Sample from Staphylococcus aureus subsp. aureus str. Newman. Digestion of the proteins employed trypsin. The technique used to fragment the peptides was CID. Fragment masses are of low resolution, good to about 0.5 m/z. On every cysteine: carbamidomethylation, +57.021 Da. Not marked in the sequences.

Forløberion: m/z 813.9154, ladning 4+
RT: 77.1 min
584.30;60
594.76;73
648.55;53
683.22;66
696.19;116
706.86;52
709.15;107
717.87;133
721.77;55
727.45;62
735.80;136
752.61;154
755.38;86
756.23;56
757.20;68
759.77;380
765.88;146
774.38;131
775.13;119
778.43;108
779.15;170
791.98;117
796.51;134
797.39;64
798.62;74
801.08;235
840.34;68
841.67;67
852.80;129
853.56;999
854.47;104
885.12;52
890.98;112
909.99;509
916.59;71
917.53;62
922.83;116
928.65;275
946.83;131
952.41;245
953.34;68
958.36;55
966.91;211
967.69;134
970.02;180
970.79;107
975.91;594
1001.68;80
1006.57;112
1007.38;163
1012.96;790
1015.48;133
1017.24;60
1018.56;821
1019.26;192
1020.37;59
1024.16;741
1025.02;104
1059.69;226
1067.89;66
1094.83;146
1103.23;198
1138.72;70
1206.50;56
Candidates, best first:
1) AQQAAIK[+8.0142]EEASANNLSDISQEAQEVQEAK[+8.0142]K[+8.0142] - 90%
Modifications: a heavy SILAC label on K7, a heavy SILAC label on K29 and a heavy SILAC label on K30; Mass error: -0.2 ppm; Intensity explained: 50%; Bond coverage: 11 of 29; Protein's organism: Staphylococcus aureus; Neutral mass: 3251.632 Da
Annotation: 853.56 y15²⁺, 1018.56 y28³⁺, 1024.16 y18²⁺, 975.91 b19²⁺ or y27³⁺, 909.99 y16²⁺, 759.77 y21³⁺, 928.65 y25³⁺, 952.41 y26³⁺, 1059.69 y19²⁺, 1103.23 y20²⁺, 752.61 y13²⁺, 717.87 b14²⁺, 774.38 b15²⁺, 890.98 y24³⁺, 1138.72 y21²⁺, 1206.50 b12